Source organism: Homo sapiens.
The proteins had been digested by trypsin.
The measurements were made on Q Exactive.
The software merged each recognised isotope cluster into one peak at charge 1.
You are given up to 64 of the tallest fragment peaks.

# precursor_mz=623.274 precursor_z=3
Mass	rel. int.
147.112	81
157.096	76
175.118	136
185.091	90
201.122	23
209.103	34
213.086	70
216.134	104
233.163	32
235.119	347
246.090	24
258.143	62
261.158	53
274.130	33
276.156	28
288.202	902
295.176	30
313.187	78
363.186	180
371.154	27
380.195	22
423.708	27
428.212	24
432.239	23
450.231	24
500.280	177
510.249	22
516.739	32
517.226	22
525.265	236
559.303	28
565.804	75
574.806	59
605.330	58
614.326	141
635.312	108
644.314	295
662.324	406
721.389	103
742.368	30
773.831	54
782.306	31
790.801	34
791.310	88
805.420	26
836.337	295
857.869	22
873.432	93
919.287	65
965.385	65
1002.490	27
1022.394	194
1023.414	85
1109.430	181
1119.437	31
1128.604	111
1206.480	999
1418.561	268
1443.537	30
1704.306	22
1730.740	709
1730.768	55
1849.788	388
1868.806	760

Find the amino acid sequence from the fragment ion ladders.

The 3+ precursor at m/z 623.274 corresponds to a neutral mass of 1866.800 Da.

Reading the y ions from the C-terminus, with water plus a proton (19.018) as the start:
y1 175.118: +156.100 = R
y2 288.202: +113.084 = L/I
y4 500.280: +212.078 = maybe D + P; order not shown
y5 614.326: +114.046 = N
y6 836.337: +222.011 = C(+119.00)
y7 965.385: +129.048 = E
y8 1022.394: +57.009 = G
y9 1109.430: +87.036 = S
y10 1206.480: +97.050 = P
y12 1418.561: +212.081 = maybe D + P; order not shown
y? 1730.740: +312.179 = a stretch that the mass alone does not identify
MH+ - last y ion: 137.07 = H

Stepping through the b ions from the N-terminus, beginning from a proton (1.007):
b2 235.119: +234.112 = maybe A + Y, or F + S, or H + P; order not shown
b? 662.324: +427.205 = a stretch that the mass alone does not identify

The complement of y 1730.740 lies 97.04 from b 235.119: P
The complement of y 1418.561 lies 215.13 from b 235.119: maybe K + S; order not shown

Combined: HP(215.13 Da)(212.081 Da)PSGEC[Cysteinyl]N(212.078 Da)LR. These steps give only the mass of each gap. L = Leu or Ile.

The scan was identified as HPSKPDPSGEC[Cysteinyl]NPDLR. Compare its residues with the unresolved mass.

215.13 = SK (calculated 215.127)
212.081 = PD (calculated 212.080)
212.078 = PD (calculated 212.080)
Peptide mass: 1866.799 Da (calculated).

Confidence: 90%
Fragment ions: int. PS-CO (157.096), y1 (175.118), int. PS (185.091), int. PD (213.086), int. SK (216.134), b2 (235.119), y2 (288.202), int. PSK-H2O (295.176), int. PSK (313.187), int. PSGE (371.154), b7++ (380.195), b8++ (423.708), int. SKPD (428.212), b4-H2O (432.239), y4 (500.280), b10++ (516.739), int. PSKPD (525.265), y5 (614.326), b6-H2O (644.314), b6 (662.324), y13++ (773.831), b14++ (790.801), y6 (836.337), y7 (965.385), y8 (1022.394), y9 (1109.430), y10 (1206.480), y12 (1418.561), y15 (1730.740)